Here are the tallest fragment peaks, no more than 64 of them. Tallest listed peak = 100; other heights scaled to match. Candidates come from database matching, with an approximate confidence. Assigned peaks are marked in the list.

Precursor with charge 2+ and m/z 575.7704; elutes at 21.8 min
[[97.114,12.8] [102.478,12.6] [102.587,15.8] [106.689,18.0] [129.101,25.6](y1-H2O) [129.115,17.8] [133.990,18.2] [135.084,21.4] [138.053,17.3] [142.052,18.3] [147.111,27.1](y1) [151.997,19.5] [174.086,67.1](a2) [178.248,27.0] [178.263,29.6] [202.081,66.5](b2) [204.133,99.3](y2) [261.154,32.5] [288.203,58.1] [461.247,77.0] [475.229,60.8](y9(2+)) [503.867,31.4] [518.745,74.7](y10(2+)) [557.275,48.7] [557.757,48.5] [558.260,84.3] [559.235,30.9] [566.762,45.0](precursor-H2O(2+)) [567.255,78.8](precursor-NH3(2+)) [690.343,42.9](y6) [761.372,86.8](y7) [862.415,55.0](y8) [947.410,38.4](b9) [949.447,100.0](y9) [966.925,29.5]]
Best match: NSSTANKEDGK (prob. 99%)
Modifications: none; Formula: C44H75N15O21; Monoisotopic mass: 1149.5262 Da; Matched intensity: 56%

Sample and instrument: Sample conditions: organism: Saccharomyces cerevisiae. The protease here was trypsin. Fragmentation type: HCD.